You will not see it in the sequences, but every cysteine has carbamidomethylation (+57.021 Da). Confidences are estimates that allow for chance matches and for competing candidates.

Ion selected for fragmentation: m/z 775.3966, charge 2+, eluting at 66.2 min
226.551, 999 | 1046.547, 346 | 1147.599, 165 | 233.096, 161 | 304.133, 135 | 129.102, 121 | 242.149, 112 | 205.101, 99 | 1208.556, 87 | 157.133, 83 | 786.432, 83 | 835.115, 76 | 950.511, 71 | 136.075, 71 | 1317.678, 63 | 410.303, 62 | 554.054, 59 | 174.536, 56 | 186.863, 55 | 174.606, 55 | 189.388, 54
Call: TMAVTPYPIQCLR
Reliability: 90%
Mods: only the fixed ones
Chemical formula: C68H112N18O19S2
Error: -0.4 ppm
Bond coverage: 5 of 12
From protein: Endoplasmic reticulum Ca-transporting P-type ATPase (FOMPIDRAFT_162650, S8E5Z6)
Location: 249-261
Observed mass: 1548.779 Da
Order taken from the database: T1-M2, P6-Y7, P8-R13
Peak assignments:
136.075,immonium Y
205.101,a2
233.096,b2
304.133,b3
786.432,y6
1046.547,y8
1147.599,y9

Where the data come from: Taxonomy: Fomitopsis pinicola. Proteolytic enzyme: trypsin. The measurements were made on Orbitrap Exploris 480.